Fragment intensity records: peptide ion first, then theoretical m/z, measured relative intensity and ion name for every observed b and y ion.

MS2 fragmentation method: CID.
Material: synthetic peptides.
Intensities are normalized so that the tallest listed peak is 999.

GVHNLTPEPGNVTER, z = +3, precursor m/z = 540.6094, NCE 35
998.49 = 20 = y9; 901.44 = 10 = y8; 848.43 = 350 = b8; 772.39 = 320 = y7; 675.34 = 40 = y6; 663.84 = 10 = y12^2+; 658.83 = 30 = b13^2+; 622.33 = 300 = b6; 618.32 = 40 = y5; 608.31 = 120 = b12^2+;
606.81 = 10 = y11^2+; 558.78 = 30 = b11^2+; 550.27 = 30 = y10^2+; 521.28 = 60 = b5; 504.28 = 60 = y4; 501.75 = 50 = b10^2+; 499.75 = 310 = y9^2+; 473.24 = 50 = b9^2+; 451.22 = 10 = y8^2+; 424.72 = 290 = b8^2+;
408.20 = 10 = b4; 405.21 = 80 = y3; 386.70 = 999 = y7^2+; 360.20 = 30 = b7^2+; 311.67 = 30 = b6^2+

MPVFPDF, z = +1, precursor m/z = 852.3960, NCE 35
721.36 = 140 = y6; 687.32 = 300 = b6; 624.30 = 20 = y5; 572.29 = 70 = b5; 525.23 = 789 = y4; 475.24 = 999 = b4; 378.17 = 569 = y3; 328.17 = 260 = b3; 281.11 = 30 = y2

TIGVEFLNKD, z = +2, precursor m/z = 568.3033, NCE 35
1002.56 = 80 = b9; 921.47 = 999 = y8; 874.47 = 240 = b8; 864.45 = 60 = y7; 765.38 = 609 = y6; 760.42 = 190 = b7; 647.34 = 190 = b6; 636.34 = 340 = y5; 501.78 = 699 = b9^2+; 500.27 = 270 = b5;
489.27 = 200 = y4; 461.24 = 60 = y8^2+; 432.73 = 20 = y7^2+; 383.19 = 30 = y6^2+; 376.18 = 210 = y3; 371.23 = 180 = b4; 272.16 = 30 = b3; 262.14 = 90 = y2; 215.14 = 210 = b2

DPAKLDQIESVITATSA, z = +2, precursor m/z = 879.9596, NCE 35
1481.78 = 190 = b14; 1475.80 = 10 = y14; 1410.75 = 170 = b13; 1347.70 = 20 = y13; 1309.70 = 769 = b12; 1234.62 = 30 = y12; 1196.62 = 929 = b11; 1119.59 = 50 = y11; 1097.55 = 140 = b10; 1010.52 = 350 = b9;
991.53 = 100 = y10; 835.44 = 250 = b16^2+; 822.45 = 90 = y16^2+; 791.92 = 999 = b15^2+; 773.92 = 80 = y15^2+; 768.39 = 290 = b7; 749.40 = 210 = y8; 741.40 = 370 = b14^2+; 738.40 = 30 = y14^2+; 705.88 = 120 = b13^2+;
662.37 = 110 = y7; 655.35 = 140 = b12^2+; 640.33 = 130 = b6; 598.81 = 80 = b11^2+; 563.30 = 440 = y6; 549.28 = 10 = b10^2+; 525.30 = 100 = b5; 450.22 = 280 = y5; 441.24 = 10 = b8^2+; 412.22 = 80 = b4;
349.17 = 30 = y4; 284.12 = 20 = b3; 278.13 = 50 = y3

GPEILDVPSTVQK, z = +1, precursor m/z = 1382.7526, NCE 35
1325.73 = 10 = y12; 1236.65 = 70 = b12; 1228.68 = 70 = y11; 1108.59 = 100 = b11; 1099.64 = 120 = y10; 1009.52 = 70 = b10; 986.55 = 80 = y9; 908.47 = 10 = b9; 873.47 = 120 = y8; 758.44 = 490 = y7;
724.39 = 90 = b7; 659.37 = 999 = y6; 625.32 = 20 = b6; 562.32 = 30 = y5; 475.29 = 20 = y4

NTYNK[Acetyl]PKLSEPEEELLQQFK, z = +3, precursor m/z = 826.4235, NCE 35
1476.72 = 40 = y12; 1443.71 = 10 = b12; 1389.69 = 60 = y11; 1314.67 = 30 = b11; 1260.65 = 450 = y10; 1217.62 = 460 = b10; 1182.11 = 50 = y19^2+; 1166.08 = 210 = b19^2+; 1163.59 = 30 = y9; 1131.59 = 400 = y18^2+;
1092.54 = 200 = b18^2+; 1088.57 = 50 = b9; 1050.05 = 340 = y17^2+; 1034.55 = 110 = y8; 1028.52 = 240 = b17^2+; 1001.54 = 160 = b8; 993.03 = 80 = y16^2+; 964.49 = 290 = b16^2+; 907.94 = 180 = b15^2+; 905.51 = 120 = y7;
888.46 = 70 = b7; 859.45 = 20 = y14^2+; 851.40 = 80 = b14^2+; 795.41 = 220 = y13^2+; 786.88 = 150 = b13^2+; 776.47 = 180 = y6; 760.36 = 120 = b6; 738.86 = 130 = y12^2+; 722.36 = 110 = b12^2+; 695.35 = 120 = y11^2+;
663.38 = 240 = y5; 657.84 = 50 = b11^2+; 630.83 = 999 = y10^2+; 609.31 = 140 = b10^2+; 582.30 = 20 = y9^2+; 550.30 = 260 = y4; 544.79 = 40 = b9^2+; 517.78 = 50 = y8^2+; 501.27 = 70 = b8^2+; 493.20 = 60 = b4;
453.26 = 30 = y7^2+; 444.73 = 20 = b7^2+; 422.24 = 130 = y3; 379.16 = 40 = b3; 294.18 = 60 = y2

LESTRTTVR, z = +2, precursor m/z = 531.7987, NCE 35
888.48 = 230 = b8; 820.46 = 10 = y7; 789.41 = 30 = b7; 688.36 = 20 = b6; 587.31 = 40 = b5; 476.28 = 120 = y4; 475.26 = 20 = y8^2+; 410.74 = 999 = y7^2+; 375.24 = 30 = y3; 367.22 = 30 = y6^2+;
330.17 = 10 = b3; 274.19 = 20 = y2; 243.13 = 70 = b2; 175.12 = 140 = y1

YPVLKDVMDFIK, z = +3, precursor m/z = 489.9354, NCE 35
867.43 = 30 = y7; 752.40 = 20 = y6; 661.35 = 20 = b11^2+; 653.33 = 999 = y5; 604.34 = 659 = y10^2+; 601.37 = 20 = b5; 554.81 = 110 = y9^2+; 531.27 = 40 = b9^2+; 522.29 = 60 = y4; 498.27 = 30 = y8^2+;
473.28 = 20 = b4; 408.24 = 40 = b7^2+; 407.27 = 40 = y3; 360.19 = 20 = b3; 358.70 = 20 = b6^2+; 327.17 = 10 = y5^2+; 261.12 = 50 = b2; 147.11 = 20 = y1

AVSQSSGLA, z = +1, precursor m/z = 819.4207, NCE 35
730.37 = 999 = b8; 649.32 = 200 = y7; 617.29 = 80 = b7; 562.28 = 50 = y6; 560.27 = 120 = b6; 473.24 = 70 = b5; 434.22 = 30 = y5; 386.20 = 20 = b4

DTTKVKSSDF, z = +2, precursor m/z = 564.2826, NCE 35
962.48 = 86 = b9; 911.48 = 138 = y8; 847.45 = 52 = b8; 810.44 = 241 = y7; 760.42 = 34 = b7; 682.34 = 448 = y6; 673.39 = 103 = b6; 583.27 = 310 = y5; 545.29 = 517 = b5; 506.77 = 706 = y9^2+;
481.74 = 999 = b9^2+; 456.25 = 224 = y8^2+; 455.18 = 103 = y4; 446.22 = 103 = b4; 424.23 = 121 = b8^2+; 405.72 = 52 = y7^2+; 281.11 = 86 = y2; 217.08 = 69 = b2; 166.09 = 34 = y1

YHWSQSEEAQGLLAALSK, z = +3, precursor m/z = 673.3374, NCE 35
1118.45 = 93 = b9; 1100.63 = 40 = y11; 1047.42 = 107 = b8; 971.59 = 93 = y10; 936.45 = 253 = b17^2+; 927.97 = 67 = y17^2+; 918.37 = 107 = b7; 900.55 = 333 = y9; 892.93 = 466 = b16^2+; 859.44 = 53 = y16^2+;
836.39 = 413 = b15^2+; 800.87 = 599 = b14^2+; 789.33 = 40 = b6; 772.49 = 999 = y8; 766.40 = 173 = y15^2+; 765.35 = 599 = b13^2+; 715.47 = 213 = y7; 708.81 = 519 = b12^2+; 702.30 = 93 = b5; 658.86 = 53 = y13^2+;
652.27 = 280 = b11^2+; 623.76 = 813 = b10^2+; 615.34 = 280 = y12^2+; 602.39 = 546 = y6; 574.24 = 27 = b4; 559.73 = 266 = b9^2+; 550.82 = 120 = y11^2+; 524.21 = 173 = b8^2+; 489.30 = 493 = y5; 487.21 = 40 = b3;
486.30 = 67 = y10^2+; 459.69 = 27 = b7^2+; 450.78 = 146 = y9^2+; 418.27 = 373 = y4; 395.17 = 13 = b6^2+; 347.23 = 133 = y3; 301.13 = 53 = b2; 234.14 = 93 = y2